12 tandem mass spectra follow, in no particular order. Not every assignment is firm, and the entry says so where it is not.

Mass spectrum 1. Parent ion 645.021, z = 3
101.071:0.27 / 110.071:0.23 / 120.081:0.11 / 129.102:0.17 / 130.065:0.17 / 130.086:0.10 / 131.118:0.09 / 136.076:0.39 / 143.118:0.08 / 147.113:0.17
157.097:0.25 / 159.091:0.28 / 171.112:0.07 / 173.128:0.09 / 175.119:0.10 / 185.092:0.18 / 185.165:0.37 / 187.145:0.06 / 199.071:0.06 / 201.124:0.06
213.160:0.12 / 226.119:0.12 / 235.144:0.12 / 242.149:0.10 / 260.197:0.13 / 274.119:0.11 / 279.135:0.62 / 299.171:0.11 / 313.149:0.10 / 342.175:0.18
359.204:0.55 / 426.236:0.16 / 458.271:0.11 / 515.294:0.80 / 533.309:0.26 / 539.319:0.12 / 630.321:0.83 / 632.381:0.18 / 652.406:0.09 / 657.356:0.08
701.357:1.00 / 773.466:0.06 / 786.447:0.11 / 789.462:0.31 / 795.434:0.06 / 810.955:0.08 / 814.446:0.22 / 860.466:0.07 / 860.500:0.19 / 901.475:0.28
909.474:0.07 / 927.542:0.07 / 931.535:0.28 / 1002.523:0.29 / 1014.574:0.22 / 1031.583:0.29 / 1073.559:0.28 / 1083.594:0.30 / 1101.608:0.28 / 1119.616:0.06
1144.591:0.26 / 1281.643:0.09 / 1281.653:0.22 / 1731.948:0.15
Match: SPQLLIHAATSLADGVPSR (likely)
Peaks accounted for:
701.357 → y7
630.321 → y6
515.294 → y5
359.204 → y3
789.462 → b7
1002.523 → y10
1101.608 → b11-H2O
901.475 → y9
931.535 → b9
1073.559 → y11
101.071 → immonium Q
1144.591 → y12
157.097 → a2
110.071 → immonium H
814.446 → y8
1014.574 → b10-H2O
1281.653 → y13
860.500 → b8
185.092 → b2
342.175 → y3-NH3
426.236 → b4
1731.948 → y17-NH3
226.119 → internal PQ
539.319 → b5
458.271 → y4
175.119 → y1
313.149 → b3
242.149 → internal QL
173.128 → internal SL-CO
652.406 → b6
810.955 → y16²⁺
201.124 → internal SL
1119.616 → b11

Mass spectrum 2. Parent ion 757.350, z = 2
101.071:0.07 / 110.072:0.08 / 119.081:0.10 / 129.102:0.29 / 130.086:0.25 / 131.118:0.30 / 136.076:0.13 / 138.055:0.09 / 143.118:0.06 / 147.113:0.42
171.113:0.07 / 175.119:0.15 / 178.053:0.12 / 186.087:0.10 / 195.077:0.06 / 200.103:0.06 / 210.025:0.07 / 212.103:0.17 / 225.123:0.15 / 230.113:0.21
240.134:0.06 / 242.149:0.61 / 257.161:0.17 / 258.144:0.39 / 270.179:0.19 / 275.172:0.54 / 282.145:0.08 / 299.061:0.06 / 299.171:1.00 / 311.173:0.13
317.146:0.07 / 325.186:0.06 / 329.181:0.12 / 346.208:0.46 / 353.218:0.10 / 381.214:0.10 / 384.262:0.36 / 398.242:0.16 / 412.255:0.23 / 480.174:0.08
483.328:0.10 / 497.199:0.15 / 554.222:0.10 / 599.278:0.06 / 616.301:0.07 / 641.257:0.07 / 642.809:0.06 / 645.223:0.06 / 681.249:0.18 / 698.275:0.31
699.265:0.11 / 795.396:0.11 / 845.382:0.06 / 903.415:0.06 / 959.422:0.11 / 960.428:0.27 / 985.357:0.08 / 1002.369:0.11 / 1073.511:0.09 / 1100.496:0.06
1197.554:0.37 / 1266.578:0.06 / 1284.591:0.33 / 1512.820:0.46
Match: TQSPSSMYASLGER (likely)
Peaks accounted for:
1197.554 → y11
1284.591 → y12
230.113 → b2
212.103 → b2-H2O
175.119 → y1
136.076 → immonium Y
795.396 → y7
317.146 → b3
101.071 → immonium Q
1100.496 → y10
1266.578 → y12-H2O
599.278 → y11²⁺

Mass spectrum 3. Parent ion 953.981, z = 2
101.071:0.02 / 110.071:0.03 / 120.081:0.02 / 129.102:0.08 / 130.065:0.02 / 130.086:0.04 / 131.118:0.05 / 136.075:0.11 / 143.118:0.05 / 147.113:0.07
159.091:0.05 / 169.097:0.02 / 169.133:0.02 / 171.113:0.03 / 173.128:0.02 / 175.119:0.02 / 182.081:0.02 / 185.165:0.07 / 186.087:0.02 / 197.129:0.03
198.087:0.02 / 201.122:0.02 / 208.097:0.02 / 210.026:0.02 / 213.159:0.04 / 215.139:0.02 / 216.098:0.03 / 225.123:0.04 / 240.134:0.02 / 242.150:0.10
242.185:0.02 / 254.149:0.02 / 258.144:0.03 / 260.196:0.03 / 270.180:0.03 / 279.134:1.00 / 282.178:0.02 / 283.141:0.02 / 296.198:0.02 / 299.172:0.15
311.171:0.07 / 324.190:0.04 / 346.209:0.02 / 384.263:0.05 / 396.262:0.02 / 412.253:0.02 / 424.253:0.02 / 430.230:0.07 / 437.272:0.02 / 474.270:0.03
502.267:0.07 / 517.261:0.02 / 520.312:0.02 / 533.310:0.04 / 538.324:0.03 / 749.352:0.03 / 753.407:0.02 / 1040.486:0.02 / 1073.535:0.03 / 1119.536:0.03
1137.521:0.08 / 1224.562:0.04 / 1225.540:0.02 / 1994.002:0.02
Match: QIVLTQSPAFM(ox)SASPGEK (possible)
Peaks accounted for:
242.150 → b2
129.102 → y1-H2O
1137.521 → y11
147.113 → y1
430.230 → y4
324.190 → b3-NH3
1224.562 → y12
130.086 → y1-NH3
225.123 → b2-NH3
538.324 → b5-NH3
258.144 → y2-H2O
101.071 → a1
517.261 → y5
120.081 → immonium F
753.407 → b7-NH3
437.272 → b4-NH3

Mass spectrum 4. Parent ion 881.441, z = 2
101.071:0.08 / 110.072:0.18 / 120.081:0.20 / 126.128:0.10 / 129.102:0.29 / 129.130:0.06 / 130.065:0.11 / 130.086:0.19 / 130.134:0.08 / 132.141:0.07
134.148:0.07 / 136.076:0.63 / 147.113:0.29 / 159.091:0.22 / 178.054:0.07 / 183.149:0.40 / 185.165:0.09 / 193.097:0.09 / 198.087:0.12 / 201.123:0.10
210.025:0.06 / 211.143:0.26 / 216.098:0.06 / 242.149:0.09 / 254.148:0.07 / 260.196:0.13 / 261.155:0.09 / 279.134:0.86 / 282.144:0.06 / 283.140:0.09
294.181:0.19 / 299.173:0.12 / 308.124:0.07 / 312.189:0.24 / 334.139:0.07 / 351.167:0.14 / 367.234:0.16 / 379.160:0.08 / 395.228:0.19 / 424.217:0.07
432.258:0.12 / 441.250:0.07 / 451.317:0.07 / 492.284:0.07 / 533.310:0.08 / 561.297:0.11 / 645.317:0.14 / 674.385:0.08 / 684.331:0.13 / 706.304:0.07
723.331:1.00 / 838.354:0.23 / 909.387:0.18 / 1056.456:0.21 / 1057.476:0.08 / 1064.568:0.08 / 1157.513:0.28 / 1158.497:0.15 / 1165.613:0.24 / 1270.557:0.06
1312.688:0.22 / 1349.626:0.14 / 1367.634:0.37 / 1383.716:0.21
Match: Q(-nh3)GLLPLTFADPSDYNK (possible); or ASGYAFTNYLIEWVK (unlikely)
Peaks accounted for for the first candidate:
723.331 → y6
136.076 → immonium Y
183.149 → internal LP-CO
1367.634 → y12
147.113 → y1
129.102 → y1-H2O
1157.513 → y10
211.143 → internal LP
312.189 → internal PLT
838.354 → y7
1056.456 → y9
120.081 → immonium F
395.228 → b4
294.181 → internal PLT-H2O
130.086 → y1-NH3
909.387 → y8
367.234 → a4
1349.626 → y12-H2O
684.331 → y12²⁺
261.155 → y2
424.217 → y3
334.139 → internal FAD
706.304 → y6-NH3
492.284 → b5
254.148 → a3
282.144 → b3

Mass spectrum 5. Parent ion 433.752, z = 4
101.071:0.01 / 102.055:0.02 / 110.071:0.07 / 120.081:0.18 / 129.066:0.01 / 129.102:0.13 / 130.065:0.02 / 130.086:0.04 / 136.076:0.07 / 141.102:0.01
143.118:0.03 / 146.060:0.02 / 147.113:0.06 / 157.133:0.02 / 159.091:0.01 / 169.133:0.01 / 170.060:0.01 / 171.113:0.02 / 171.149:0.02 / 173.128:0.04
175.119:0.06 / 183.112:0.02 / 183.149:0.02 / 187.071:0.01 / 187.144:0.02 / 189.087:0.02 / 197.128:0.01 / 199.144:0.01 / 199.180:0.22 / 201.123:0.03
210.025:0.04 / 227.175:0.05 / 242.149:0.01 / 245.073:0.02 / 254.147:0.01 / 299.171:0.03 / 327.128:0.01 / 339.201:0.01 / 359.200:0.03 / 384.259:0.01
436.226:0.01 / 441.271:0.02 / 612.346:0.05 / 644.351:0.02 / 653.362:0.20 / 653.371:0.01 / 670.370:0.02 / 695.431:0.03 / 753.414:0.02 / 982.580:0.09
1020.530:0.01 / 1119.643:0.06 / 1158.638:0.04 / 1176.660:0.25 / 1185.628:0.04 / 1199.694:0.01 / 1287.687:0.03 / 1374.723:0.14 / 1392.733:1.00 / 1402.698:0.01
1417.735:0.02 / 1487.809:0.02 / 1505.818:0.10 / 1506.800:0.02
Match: LLISEGHTLRPGVPSR (likely)
Peaks accounted for:
1392.733 → y13
1176.660 → y11
199.180 → a2
1374.723 → y13-H2O
1505.818 → y14
982.580 → y9
110.071 → immonium H
175.119 → y1
1119.643 → y10
227.175 → b2
612.346 → y6
173.128 → internal IS-CO
1287.687 → y12-H2O
201.123 → internal IS
359.200 → y3
102.055 → immonium E
753.414 → y14²⁺
183.112 → internal IS-H2O
1487.809 → y14-H2O
644.351 → y12-H2O²⁺
441.271 → y8²⁺
1199.694 → b11-H2O
187.071 → internal EG
197.128 → internal VP
169.133 → internal VP-CO

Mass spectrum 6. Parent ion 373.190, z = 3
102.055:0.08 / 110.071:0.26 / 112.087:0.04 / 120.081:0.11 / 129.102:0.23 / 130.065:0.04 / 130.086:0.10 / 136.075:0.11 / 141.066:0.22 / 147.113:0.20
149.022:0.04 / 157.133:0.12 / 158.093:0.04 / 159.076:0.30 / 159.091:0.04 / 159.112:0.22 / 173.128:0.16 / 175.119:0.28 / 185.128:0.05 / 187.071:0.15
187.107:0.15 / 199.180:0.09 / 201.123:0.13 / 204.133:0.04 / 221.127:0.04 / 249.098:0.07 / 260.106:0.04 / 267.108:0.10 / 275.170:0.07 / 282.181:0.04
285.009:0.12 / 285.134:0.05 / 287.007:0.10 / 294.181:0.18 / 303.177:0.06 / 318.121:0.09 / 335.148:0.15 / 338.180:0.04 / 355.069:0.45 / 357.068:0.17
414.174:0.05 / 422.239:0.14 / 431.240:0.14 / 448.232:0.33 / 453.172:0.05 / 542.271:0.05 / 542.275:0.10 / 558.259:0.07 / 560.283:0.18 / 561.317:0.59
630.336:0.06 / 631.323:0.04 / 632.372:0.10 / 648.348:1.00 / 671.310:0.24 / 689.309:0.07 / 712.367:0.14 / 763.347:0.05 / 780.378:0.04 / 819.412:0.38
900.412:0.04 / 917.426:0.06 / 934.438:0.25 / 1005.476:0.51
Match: SIHWYQQR (possible)
Peaks accounted for:
175.119 → y1
110.071 → immonium H
173.128 → a2
431.240 → y3
201.123 → b2
136.075 → immonium Y
303.177 → y2
917.426 → y6
763.347 → y5-NH3
158.093 → y1-NH3
159.091 → immonium W
338.180 → b3
112.087 → immonium R-NH3
900.412 → y6-NH3
780.378 → y5

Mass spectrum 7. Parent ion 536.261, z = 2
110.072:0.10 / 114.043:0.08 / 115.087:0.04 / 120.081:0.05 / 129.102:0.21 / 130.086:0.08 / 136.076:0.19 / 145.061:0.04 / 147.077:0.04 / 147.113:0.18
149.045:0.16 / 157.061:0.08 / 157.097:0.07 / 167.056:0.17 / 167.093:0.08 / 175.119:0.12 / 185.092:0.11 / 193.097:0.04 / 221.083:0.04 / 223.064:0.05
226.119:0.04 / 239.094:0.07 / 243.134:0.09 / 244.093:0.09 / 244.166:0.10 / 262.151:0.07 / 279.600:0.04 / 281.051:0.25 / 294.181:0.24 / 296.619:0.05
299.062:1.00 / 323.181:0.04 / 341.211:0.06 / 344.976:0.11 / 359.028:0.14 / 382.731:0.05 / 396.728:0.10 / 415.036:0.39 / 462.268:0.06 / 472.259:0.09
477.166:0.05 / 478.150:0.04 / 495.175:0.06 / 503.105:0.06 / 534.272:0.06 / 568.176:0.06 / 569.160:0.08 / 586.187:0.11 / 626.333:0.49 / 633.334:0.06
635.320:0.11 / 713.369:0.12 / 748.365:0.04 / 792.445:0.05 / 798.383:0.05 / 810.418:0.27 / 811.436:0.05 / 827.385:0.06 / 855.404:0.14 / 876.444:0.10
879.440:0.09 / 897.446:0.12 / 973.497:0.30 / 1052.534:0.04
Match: SSSPSPGPPMK (confident)
Calculated monoisotopic mass: 1070.5066 Da | Intensity explained: 24% | Bonds covered: 6 of 10
Peaks accounted for:
626.333 → y6
810.418 → y8
129.102 → y1-H2O
147.113 → y1
713.369 → y7
897.446 → y9
472.259 → y4
879.440 → y9-H2O
244.093 → b3-H2O
157.061 → b2-H2O
130.086 → y1-NH3
147.077 → a2

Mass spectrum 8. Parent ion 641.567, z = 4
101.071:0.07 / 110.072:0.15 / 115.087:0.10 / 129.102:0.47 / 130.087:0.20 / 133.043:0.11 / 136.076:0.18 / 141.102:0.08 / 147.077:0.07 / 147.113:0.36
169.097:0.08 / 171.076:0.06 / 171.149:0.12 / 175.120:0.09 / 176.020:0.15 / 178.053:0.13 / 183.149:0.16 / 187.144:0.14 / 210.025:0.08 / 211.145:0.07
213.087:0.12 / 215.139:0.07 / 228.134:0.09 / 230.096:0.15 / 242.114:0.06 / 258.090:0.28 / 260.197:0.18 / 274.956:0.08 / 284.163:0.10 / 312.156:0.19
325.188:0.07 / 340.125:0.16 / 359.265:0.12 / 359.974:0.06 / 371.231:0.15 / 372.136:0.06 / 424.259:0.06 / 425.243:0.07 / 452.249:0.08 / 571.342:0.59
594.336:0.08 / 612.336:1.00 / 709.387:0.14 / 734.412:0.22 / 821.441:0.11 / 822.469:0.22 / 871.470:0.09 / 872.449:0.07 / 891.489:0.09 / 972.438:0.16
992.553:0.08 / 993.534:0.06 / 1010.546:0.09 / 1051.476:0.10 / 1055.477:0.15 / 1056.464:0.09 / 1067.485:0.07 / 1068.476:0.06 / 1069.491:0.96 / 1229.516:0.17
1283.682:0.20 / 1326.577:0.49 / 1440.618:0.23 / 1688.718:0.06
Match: KLEPSGPISTINPC(cam)PPC(pam)KEC(cam)HK (likely)
Peaks accounted for:
612.336 → b6
1069.491 → y8
1326.577 → y10
129.102 → y1-H2O
147.113 → y1
258.090 → internal PC(cam)
1440.618 → y11
822.469 → b8
130.087 → y1-NH3
1229.516 → y9
972.438 → y7
183.149 → internal PI-CO
230.096 → internal PC(cam)-CO
371.231 → b3
110.072 → immonium H
187.144 → internal TI-CO
709.387 → b7
133.043 → immonium C(cam)
1051.476 → y8-H2O
228.134 → internal IN
1010.546 → b10
891.489 → b9-H2O
452.249 → internal PSGPI
992.553 → b10-H2O
325.188 → internal INP
211.145 → internal PI
215.139 → internal TI
993.534 → b10-NH3
372.136 → internal NPC(cam)
242.114 → internal PSG

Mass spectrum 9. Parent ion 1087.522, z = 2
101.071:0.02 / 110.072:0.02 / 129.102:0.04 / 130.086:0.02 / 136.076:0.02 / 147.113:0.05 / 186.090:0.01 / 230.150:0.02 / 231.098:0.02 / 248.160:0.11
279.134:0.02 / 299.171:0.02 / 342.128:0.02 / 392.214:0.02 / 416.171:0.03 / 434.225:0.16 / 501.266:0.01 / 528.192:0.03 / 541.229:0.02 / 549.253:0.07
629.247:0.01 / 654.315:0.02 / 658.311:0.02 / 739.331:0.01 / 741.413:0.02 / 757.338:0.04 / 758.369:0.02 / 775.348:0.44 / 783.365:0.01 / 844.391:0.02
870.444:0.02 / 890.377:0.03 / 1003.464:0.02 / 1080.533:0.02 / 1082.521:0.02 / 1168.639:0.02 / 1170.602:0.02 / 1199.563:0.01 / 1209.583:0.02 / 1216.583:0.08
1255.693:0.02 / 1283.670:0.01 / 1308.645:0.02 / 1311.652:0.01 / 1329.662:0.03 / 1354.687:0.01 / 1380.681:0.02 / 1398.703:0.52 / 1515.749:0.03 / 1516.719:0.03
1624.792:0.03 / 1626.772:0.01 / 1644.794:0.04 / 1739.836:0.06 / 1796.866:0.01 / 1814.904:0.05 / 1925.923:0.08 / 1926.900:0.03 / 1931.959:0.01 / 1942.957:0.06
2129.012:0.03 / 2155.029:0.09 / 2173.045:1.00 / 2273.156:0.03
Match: TEQGLEWIGRIDPEDGETK with an M+1 precursor (confident)
Calculated monoisotopic mass: 2172.0335 Da | Intensity explained: 86% | Bonds covered: 15 of 18
Peaks accounted for:
2173.045 → prec
1398.703 → b12
775.348 → y7
434.225 → y4
248.160 → y2
1925.923 → b17
1216.583 → y11
549.253 → y5
1942.957 → y17
1739.836 → b15
1814.904 → y16
147.113 → y1
1644.794 → y14
129.102 → y1-H2O
757.338 → y7-H2O
1329.662 → y12
1624.792 → b14
416.171 → b4
528.192 → internal PEDGE
890.377 → y8
1515.749 → y13
1380.681 → b12-H2O
101.071 → immonium Q
130.086 → y1-NH3
299.171 → internal QGL
658.311 → b6
231.098 → b2
342.128 → b3-NH3
844.391 → b7
1170.602 → b10
1003.464 → y9
230.150 → y2-H2O
758.369 → y13²⁺
870.444 → y15-H2O²⁺
1283.670 → b11
629.247 → internal PEDGET
186.090 → internal QG
1311.652 → y12-H2O
1199.563 → y11-NH3
1626.772 → y14-H2O
1796.866 → b16

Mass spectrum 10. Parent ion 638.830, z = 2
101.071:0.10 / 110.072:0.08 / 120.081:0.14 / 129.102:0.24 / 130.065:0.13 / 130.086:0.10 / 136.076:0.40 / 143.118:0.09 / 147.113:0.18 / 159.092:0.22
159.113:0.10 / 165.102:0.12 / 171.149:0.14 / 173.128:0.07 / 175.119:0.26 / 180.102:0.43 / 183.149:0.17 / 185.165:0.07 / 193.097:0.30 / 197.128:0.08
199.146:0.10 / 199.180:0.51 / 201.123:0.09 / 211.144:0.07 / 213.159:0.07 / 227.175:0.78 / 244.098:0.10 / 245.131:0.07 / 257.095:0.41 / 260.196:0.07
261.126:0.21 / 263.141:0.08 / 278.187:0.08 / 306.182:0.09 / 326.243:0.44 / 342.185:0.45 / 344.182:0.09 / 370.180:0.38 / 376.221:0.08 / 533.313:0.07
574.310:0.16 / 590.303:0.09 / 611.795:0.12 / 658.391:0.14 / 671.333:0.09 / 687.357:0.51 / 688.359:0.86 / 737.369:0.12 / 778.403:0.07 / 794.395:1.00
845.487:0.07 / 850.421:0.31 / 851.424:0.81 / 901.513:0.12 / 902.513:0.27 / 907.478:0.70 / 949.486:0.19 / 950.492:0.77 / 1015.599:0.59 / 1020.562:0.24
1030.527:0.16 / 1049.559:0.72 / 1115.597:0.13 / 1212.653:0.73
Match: (fo)-PMILGYWNVR (probable)
Calculated monoisotopic mass: 1275.6434 Da | Intensity explained: 26% | Bonds covered: 6 of 9
Peaks accounted for:
794.395 → y6
907.478 → y7
342.185 → a3
257.095 → b2
136.076 → immonium Y
370.180 → b3
175.119 → y1
1020.562 → y8
159.092 → immonium W
574.310 → y4
737.369 → y5

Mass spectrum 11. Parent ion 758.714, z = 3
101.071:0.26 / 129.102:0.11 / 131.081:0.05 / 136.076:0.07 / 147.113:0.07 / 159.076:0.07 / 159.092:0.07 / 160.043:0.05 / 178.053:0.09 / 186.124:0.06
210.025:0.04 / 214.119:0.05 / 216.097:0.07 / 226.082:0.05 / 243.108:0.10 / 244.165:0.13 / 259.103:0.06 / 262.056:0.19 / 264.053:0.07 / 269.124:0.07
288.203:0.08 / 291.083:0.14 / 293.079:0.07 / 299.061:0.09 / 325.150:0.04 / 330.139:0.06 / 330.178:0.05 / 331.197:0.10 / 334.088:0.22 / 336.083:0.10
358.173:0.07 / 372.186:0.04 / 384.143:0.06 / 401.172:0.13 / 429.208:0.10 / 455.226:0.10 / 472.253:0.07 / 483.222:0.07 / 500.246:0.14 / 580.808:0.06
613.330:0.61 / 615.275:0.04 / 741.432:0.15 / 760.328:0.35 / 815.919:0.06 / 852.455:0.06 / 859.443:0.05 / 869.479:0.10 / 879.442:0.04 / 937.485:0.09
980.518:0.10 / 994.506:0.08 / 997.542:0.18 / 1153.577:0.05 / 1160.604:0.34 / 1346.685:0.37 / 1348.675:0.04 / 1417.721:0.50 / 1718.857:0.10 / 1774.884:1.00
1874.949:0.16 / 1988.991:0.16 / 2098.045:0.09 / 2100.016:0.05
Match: ASQNVGSNVAWYQQKPGQSPK (likely)
Peaks accounted for:
1774.884 → y16
613.330 → y6
1417.721 → y12
1346.685 → y11
1160.604 → y10
101.071 → immonium Q
997.542 → y9
741.432 → y7
500.246 → b5
244.165 → y2
129.102 → y1-H2O
980.518 → y9-NH3
331.197 → y3
243.108 → internal QN
429.208 → internal SQNV
869.479 → y8
937.485 → y17²⁺
2098.045 → y19-H2O
994.506 → y18²⁺
216.097 → internal SQ
483.222 → b5-NH3
358.173 → internal NVGS
147.113 → y1
136.076 → immonium Y
159.076 → b2
159.092 → immonium W
269.124 → b3-H2O
472.253 → a5
259.103 → internal GSN
330.139 → internal SQN
186.124 → internal NV-CO
580.808 → y10²⁺
815.919 → y14²⁺
852.455 → y8-NH3
214.119 → internal NV
131.081 → a2
859.443 → y15²⁺
372.186 → internal SNVA

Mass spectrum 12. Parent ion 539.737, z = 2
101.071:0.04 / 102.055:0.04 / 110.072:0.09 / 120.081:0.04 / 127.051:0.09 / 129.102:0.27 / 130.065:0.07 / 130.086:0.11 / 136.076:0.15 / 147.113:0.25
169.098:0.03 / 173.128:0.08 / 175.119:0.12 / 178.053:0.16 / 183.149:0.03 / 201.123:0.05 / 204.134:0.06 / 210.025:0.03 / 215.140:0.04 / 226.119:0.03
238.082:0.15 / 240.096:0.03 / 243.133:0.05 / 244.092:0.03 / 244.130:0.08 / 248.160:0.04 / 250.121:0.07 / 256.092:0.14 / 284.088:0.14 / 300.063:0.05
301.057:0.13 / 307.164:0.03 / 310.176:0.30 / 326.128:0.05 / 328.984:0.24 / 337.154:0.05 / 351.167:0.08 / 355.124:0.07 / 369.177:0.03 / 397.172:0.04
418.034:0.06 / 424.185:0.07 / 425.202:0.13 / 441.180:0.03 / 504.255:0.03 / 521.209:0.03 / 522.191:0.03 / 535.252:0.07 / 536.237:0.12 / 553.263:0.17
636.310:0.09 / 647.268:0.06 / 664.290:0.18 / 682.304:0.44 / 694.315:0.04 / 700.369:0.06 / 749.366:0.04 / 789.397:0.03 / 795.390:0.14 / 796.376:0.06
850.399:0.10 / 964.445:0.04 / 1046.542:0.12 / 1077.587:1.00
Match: N(-nh3)GELEQDYK (likely)
Peaks accounted for:
682.304 → y5
310.176 → y2
129.102 → y1-H2O
147.113 → y1
664.290 → y5-H2O
553.263 → y4
136.076 → immonium Y
795.390 → y6
256.092 → a3
284.088 → b3
425.202 → y3
536.237 → y4-NH3
130.086 → y1-NH3
127.051 → a2
535.252 → y4-H2O
102.055 → immonium E
101.071 → immonium Q
397.172 → b4
369.177 → a4

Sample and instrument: The sample comes from Mus musculus. Testis lysate immunoprecipitated with anti-DNALI1 antibody and protein A/G beads; eluates acetone-precipitated, trypsin-digested; nanoLC on C18 PepMap 25 cm column, 53 min gradient, Orbitrap Fusion, HCD data-dependent acquisition. The peptides result from digestion with trypsin. Fragments with a clear isotope pattern were recalculated as singly charged ions.